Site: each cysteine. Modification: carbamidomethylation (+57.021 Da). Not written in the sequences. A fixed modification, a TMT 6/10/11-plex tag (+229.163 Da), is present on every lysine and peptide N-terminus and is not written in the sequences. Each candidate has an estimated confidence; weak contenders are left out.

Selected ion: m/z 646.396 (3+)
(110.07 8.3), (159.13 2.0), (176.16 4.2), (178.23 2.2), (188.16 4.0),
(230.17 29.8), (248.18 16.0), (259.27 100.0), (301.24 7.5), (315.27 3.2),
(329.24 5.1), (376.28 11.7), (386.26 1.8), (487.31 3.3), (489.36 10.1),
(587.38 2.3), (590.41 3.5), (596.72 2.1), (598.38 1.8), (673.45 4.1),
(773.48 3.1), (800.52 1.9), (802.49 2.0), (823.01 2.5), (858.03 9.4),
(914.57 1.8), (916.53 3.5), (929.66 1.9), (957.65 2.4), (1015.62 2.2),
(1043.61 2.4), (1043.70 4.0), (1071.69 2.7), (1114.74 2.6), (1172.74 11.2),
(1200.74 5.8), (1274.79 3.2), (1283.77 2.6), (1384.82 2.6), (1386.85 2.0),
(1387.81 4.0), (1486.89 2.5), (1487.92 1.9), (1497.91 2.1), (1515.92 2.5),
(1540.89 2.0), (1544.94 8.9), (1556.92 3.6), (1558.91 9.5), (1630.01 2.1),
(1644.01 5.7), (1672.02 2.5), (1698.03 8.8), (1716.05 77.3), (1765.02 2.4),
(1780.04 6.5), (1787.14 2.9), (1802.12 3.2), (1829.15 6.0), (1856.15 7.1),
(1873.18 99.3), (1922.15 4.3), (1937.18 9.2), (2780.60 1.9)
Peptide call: VGTLKNEM[Oxidation]TLK
Conf.: highly likely
Not ruled out: none close
Formula: C77[13C]12H156N17[15N]3O24S
Calculated mass: 1936.1636 Da
Matched intensity: 24%
Bond coverage: 9 of 10
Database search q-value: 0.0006
Precursor neutral mass: 1936.166 Da
Residues the ladder does not order: L4-K5
Interpreted peaks: [(376.28, "y1"), (489.36, "y2"), (590.41, "y3"), (329.24, "b1"), (386.26, "b2"), (487.31, "b3"), (957.65, "b5"), (1071.69, "b6"), (1200.74, "b7"), (673.45, "y4-CH4SO"), (802.49, "y5-CH4SO"), (916.53, "y6-CH4SO"), (1487.92, "y9-CH4SO"), (1544.94, "y10-CH4SO"), (1283.77, "b8-CH4SO"), (1384.82, "b9-CH4SO"), (1497.91, "b10-CH4SO"), (301.24, "a1"), (929.66, "a5"), (1043.70, "a6"), (1172.74, "a7"), (1937.18, "prec"), (230.17, "intact tag")]

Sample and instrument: Taxonomy: Bacillus subtilis PY79. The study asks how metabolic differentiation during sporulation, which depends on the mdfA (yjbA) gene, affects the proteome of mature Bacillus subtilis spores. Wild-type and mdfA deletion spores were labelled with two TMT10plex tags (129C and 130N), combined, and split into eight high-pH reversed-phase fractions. Sample conditions: strain: PY79; material: mature spores; extract: high pH reversed-phase peptide fraction; fraction: 6. For digestion, trypsin was used. Spectra from Orbitrap Fusion.